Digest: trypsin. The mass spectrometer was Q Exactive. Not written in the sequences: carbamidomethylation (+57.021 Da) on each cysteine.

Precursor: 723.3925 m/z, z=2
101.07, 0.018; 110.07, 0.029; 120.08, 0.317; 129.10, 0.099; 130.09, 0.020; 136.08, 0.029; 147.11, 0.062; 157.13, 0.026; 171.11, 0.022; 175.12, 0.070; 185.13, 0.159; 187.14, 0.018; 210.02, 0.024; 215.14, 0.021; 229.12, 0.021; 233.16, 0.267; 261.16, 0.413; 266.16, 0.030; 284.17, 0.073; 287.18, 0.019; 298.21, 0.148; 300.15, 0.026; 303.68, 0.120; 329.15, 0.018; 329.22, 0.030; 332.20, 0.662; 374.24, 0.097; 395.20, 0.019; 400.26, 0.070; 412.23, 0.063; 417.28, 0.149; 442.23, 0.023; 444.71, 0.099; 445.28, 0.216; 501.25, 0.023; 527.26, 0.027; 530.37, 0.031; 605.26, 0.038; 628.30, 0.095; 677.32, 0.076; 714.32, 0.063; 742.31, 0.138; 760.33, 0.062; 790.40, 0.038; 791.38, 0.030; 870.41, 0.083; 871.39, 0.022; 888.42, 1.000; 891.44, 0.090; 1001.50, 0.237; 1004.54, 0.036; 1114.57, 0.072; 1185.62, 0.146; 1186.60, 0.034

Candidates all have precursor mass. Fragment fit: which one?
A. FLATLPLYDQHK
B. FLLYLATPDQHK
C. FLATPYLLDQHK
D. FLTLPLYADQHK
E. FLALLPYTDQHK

Selected: E, FLALLPYTDQHK. A count of matched b and y ions gives 8 for A, 7 for B, 8 for C, 6 for D and 14 for E.

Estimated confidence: 0.99
Ions assigned:
* 101.07 = imm(Q)
* 110.07 = imm(H)
* 120.08 = imm(F)
* 129.10 = y1-H2O+
* 130.09 = y1-NH3+
* 136.08 = imm(Y)
* 147.11 = y1+
* 157.13 = int. LA-CO
* 185.13 = int. LA
* 233.16 = a2+
* 261.16 = b2+
* 266.16 = y2-H2O+
* 284.17 = y2+
* 298.21 = int. LAL
* 332.20 = b3+
* 395.20 = y3-NH3+
* 412.23 = y3+
* 417.28 = a4+
* 444.71 = y7++
* 445.28 = b4+
* 501.25 = y8++
* 527.26 = y4+
* 605.26 = int. PYTDQ
* 628.30 = y5+
* 742.31 = int. PYTDQH
* 870.41 = y7-H2O+
* 871.39 = y7-NH3+
* 888.42 = y7+
* 1001.50 = y8+
* 1114.57 = y9+
* 1185.62 = y10+